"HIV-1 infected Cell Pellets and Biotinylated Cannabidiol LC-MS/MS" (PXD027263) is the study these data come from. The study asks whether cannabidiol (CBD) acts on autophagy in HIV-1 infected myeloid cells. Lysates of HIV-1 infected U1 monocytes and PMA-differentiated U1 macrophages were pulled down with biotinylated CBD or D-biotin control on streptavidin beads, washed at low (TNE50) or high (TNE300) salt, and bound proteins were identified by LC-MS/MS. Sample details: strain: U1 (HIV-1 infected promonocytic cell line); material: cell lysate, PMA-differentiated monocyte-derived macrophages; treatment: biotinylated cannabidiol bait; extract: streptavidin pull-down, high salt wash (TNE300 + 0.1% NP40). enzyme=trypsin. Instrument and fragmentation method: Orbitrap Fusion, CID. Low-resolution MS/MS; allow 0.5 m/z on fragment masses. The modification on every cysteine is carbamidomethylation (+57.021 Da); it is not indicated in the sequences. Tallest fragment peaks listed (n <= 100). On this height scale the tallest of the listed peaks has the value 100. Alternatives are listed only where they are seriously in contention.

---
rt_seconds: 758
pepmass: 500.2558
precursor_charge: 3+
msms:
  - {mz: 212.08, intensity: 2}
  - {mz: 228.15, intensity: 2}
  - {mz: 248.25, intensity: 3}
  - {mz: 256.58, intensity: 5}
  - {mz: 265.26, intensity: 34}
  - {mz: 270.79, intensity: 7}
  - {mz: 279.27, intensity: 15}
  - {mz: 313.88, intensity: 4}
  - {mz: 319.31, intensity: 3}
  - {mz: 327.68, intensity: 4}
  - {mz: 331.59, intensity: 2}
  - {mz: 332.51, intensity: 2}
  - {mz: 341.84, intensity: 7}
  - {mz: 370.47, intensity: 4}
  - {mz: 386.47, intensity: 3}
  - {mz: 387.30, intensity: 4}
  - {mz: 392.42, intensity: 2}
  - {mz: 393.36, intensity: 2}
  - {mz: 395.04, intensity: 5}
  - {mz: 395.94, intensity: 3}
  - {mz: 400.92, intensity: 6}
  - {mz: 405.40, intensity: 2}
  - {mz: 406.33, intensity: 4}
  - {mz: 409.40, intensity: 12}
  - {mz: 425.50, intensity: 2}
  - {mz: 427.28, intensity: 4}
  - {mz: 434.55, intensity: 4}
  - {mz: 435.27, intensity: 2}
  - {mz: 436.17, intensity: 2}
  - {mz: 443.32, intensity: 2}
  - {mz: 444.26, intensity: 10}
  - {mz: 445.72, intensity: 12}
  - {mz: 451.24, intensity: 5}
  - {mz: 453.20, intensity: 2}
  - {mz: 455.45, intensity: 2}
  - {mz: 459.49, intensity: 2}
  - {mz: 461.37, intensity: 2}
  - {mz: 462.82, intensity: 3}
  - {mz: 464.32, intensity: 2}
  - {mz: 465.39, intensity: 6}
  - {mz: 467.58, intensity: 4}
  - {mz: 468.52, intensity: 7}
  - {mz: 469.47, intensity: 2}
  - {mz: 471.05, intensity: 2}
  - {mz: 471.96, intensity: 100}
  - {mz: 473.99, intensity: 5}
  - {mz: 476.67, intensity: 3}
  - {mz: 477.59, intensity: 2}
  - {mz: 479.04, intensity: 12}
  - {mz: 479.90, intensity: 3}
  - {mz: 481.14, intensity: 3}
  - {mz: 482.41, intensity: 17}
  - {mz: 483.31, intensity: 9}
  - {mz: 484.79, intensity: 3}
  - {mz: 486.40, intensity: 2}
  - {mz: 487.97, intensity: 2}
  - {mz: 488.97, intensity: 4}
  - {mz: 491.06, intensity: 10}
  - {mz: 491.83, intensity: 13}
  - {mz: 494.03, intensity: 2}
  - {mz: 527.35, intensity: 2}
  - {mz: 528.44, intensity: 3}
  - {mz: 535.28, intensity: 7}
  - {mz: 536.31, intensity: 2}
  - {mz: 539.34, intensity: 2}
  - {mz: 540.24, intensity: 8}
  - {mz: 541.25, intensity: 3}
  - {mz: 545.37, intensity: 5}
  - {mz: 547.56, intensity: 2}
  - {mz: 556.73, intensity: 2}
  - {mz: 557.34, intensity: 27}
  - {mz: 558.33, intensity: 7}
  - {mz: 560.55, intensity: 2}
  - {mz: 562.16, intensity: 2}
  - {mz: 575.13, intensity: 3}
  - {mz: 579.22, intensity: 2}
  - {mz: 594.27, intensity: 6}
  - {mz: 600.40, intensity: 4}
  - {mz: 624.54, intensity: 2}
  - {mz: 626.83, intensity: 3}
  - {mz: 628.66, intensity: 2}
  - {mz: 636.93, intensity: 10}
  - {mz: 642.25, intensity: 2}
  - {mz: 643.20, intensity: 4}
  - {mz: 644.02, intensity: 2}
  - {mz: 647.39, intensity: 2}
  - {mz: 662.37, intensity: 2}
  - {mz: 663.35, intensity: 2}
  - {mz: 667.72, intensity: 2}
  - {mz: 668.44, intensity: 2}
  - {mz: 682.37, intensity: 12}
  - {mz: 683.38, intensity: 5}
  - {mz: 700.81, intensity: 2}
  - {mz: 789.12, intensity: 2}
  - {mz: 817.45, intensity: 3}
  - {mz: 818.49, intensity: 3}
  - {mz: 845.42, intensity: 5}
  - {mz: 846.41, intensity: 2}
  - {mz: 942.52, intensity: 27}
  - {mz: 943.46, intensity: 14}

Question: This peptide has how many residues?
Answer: Number of residues: 13.

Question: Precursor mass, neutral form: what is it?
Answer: The m/z less the proton mass (1.00728), all multiplied by 3, is 1497.746 Da.

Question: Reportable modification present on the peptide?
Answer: No, there is none to report.

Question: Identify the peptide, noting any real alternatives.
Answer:
#1 SKNNIPYFETSAK (99%)

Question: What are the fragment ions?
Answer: 279.27 b5++ | 327.68 b6++ | 341.84 y6++ | 406.33 y4 | 409.40 b7++ | 444.26 b4 | 471.96 y8++ | 528.44 y9++ | 535.28 y5 | 536.31 y5 iso1 | 539.34 b5-H2O | 540.24 b5-NH3 | 541.25 b5-NH3 iso1 | 557.34 b5 | 558.33 b5 iso1 | 682.37 y6 | 683.38 y6 iso1 | 817.45 b7 | 845.42 y7 | 846.41 y7 iso1 | 942.52 y8 | 943.46 y8 iso1

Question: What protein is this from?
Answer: Ras-related protein Rab-7a (RAB7A, P51149), residues 145 to 157.